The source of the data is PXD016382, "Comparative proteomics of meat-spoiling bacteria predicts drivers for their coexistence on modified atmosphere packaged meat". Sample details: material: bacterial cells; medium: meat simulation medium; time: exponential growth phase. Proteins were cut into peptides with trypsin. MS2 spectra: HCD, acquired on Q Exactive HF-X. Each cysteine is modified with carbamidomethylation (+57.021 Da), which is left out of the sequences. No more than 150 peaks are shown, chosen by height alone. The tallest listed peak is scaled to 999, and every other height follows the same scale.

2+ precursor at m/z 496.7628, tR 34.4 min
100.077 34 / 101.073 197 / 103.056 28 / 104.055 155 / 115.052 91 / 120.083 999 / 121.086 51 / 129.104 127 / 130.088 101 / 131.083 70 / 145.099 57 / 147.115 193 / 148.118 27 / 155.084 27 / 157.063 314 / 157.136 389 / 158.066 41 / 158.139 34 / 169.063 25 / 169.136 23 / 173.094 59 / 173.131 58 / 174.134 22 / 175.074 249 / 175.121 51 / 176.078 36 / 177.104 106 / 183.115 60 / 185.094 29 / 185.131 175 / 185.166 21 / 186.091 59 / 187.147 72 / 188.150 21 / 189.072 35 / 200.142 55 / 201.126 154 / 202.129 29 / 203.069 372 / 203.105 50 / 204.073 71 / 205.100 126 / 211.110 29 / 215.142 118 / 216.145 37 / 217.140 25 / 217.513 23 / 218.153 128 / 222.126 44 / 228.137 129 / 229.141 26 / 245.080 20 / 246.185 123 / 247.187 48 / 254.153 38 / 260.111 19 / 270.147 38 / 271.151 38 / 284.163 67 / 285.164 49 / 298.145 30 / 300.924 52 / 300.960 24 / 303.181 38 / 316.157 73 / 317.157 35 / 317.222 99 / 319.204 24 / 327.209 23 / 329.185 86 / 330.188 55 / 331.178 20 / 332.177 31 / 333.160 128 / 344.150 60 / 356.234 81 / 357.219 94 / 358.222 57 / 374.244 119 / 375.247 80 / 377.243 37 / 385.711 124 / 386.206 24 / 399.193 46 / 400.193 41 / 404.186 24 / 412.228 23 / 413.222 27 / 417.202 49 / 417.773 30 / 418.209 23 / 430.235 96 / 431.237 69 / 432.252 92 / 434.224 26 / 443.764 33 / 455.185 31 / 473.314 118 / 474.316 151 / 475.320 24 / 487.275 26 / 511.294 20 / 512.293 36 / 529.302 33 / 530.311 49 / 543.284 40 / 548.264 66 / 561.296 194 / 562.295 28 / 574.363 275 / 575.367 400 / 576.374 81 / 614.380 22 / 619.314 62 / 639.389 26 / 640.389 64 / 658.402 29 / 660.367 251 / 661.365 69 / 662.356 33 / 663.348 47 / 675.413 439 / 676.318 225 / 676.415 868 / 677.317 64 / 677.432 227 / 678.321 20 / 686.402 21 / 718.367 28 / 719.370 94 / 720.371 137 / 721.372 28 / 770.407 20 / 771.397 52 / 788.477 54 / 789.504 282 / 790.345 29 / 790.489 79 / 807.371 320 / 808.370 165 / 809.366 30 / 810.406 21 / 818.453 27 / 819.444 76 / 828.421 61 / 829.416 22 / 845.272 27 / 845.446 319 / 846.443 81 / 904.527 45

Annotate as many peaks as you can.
[(147.115, "y1"), (218.153, "y2"), (317.222, "y3"), (432.252, "y4"), (561.296, "y5"), (660.367, "y6"), (845.446, "y8"), (205.100, "b2"), (333.160, "b3"), (129.104, "y1-H2O"), (130.088, "y1-NH3"), (200.142, "y2-H2O"), (201.126, "y2-NH3"), (543.284, "y5-H2O"), (771.397, "y7-NH3"), (385.711, "y7-H2O++"), (386.206, "y7-NH3++"), (828.421, "y8-NH3"), (177.104, "a2"), (344.150, "int VED"), (101.073, "imm. Q"), (120.083, "imm. F"), (121.086, "imm. F isotope"), (148.118, "y1 isotope"), (202.129, "y2-NH3 isotope"), (562.295, "y5 isotope"), (661.365, "y6 isotope"), (846.443, "y8 isotope")]

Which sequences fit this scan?
1. FGQVEDVAK (prob. 0.99)

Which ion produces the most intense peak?
That's imm. F at m/z 120.083, in other words the immonium ion of phenylalanine.

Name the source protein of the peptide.
3-oxoacyl-[acyl-carrier-protein] reductase (fabG, A0AAW9JX69, Carnobacterium maltaromaticum), residues 211 to 219.

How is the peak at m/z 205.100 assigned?
The ion observed at m/z 205.100 is b2. It represents the first 2 residues (FG), charge 1+.

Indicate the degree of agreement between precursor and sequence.
Calculated m/z: 496.7560; error: +13.7 ppm.